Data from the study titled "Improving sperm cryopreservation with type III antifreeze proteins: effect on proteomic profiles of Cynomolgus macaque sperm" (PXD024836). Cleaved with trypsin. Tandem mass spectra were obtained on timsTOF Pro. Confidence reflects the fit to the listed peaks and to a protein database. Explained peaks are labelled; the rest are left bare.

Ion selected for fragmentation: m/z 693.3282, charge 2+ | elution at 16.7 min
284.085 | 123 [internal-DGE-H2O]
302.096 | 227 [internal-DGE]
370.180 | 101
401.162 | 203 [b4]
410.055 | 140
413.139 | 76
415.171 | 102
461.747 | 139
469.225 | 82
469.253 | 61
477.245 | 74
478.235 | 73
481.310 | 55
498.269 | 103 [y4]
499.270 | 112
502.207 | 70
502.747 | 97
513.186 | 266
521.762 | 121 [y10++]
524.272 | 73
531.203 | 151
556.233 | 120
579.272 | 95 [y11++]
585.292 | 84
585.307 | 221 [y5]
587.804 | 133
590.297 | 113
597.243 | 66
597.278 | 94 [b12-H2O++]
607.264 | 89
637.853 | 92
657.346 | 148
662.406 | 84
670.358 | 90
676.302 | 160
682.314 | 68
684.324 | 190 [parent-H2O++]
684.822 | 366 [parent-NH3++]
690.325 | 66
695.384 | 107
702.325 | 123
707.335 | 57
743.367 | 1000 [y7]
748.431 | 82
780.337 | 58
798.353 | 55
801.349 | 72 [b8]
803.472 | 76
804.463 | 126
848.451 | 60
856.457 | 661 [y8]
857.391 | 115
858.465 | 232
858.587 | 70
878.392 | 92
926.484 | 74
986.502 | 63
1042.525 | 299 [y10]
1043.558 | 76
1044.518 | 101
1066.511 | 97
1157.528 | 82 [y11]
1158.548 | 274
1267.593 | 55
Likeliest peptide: EVDGEISASHVSR (0.99)
Modifications: none
Theoretical neutral mass: 1384.6583 Da
Matched intensity: 44%
Bond coverage: 7 of 12
Termini: one end was not made by the enzyme